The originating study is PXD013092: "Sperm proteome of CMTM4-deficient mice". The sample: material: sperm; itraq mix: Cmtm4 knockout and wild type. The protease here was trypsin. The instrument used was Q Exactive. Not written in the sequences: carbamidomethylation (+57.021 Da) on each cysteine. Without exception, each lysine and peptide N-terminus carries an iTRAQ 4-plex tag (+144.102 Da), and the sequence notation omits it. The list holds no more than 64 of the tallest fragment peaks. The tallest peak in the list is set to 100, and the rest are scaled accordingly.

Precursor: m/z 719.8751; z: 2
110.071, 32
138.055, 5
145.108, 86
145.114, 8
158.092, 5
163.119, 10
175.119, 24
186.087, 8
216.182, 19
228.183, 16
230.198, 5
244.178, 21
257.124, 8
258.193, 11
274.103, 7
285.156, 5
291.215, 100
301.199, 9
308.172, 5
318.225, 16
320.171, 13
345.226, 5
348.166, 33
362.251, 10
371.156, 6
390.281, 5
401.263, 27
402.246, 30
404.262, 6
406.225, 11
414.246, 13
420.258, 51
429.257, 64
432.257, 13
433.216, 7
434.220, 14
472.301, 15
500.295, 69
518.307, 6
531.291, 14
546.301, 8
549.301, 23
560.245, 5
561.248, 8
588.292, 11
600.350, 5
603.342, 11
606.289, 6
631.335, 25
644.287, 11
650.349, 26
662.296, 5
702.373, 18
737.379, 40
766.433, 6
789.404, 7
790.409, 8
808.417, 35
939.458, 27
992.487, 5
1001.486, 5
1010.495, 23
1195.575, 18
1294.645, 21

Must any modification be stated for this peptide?
No.

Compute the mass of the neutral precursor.
It comes to 1437.736 Da, via (m/z − 1.00728) × 2.

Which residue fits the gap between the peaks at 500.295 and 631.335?
Gap of 131.040 observed, consistent with residue mass 131.040 for methionine (M).

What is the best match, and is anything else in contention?
1. VGQAMASTEEK (99%)

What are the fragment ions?
  145.108 tag ion
  158.092 internal GQ-28
  186.087 internal GQ
  216.182 a1
  244.178 b1
  257.124 internal GQA
  291.215 y1
  301.199 b2
  401.263 a3
  402.246 y2-18
  420.258 y2
  429.257 b3
  472.301 a4
  500.295 b4
  531.291 y3-18
  549.301 y3
  603.342 a5
  631.335 b5
  650.349 y4
  702.373 b6
  737.379 y5
  789.404 b7
  790.409 y6-18
  808.417 y6
  939.458 y7
  992.487 y8-18
  1001.486 b9-18
  1010.495 y8
  1195.575 y10

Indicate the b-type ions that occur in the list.
b1, b2, b3, b4, b5, b6 and b7.

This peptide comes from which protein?
Dolichyl-diphosphooligosaccharide--protein glycosyltransferase subunit STT3A (Stt3a, P46978), residues 555 to 565.

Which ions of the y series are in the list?
y1, y2, y3, y4, y5, y6, y7, y8 and y10.